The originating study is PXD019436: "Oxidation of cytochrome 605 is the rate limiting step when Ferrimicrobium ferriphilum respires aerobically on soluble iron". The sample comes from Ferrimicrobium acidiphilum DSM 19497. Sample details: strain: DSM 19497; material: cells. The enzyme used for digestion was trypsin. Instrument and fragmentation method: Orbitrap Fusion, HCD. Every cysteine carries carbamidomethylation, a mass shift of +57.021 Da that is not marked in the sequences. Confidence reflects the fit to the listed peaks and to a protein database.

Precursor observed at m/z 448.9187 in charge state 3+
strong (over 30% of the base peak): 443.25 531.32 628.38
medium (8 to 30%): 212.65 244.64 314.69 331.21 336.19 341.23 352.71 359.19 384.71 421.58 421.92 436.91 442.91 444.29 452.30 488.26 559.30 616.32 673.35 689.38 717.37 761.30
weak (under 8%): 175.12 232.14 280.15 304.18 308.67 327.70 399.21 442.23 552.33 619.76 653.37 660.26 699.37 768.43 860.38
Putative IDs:
1. RLAM(+15.99)AGTPSIGVR, 0.99
Mods: oxidation on M4 | Chemical formula: C56H101N19O17S | Theoretical neutral mass: 1343.7344 Da | Mass error: -0.1 ppm | Backbone bonds with an ion: 9 of 12 | From protein: Long-chain-fatty-acid--CoA ligase (FEAC_01680, A0A0D8FYC7) | Protein positions: 339-351
Peak identities: 628.38 is y6, 531.32 is y5, 443.25 is precursor-H2O³⁺ isotope, 314.69 is y6²⁺, 442.91 is precursor-H2O³⁺, 488.26 is b4, 616.32 is b6, 717.37 is b7, 331.21 is y3, 244.64 is b4²⁺, 444.29 is y4, 341.23 is b3, 359.19 is b7²⁺, 559.30 is b5, 689.38 is a7, 653.37 is b7-CH4SO, 768.43 is y8-H2O, 552.33 is b6-CH4SO, 442.23 is b9-H2O²⁺, 175.12 is y1, 699.37 is b7-H2O, 280.15 is b5²⁺, 308.67 is b6²⁺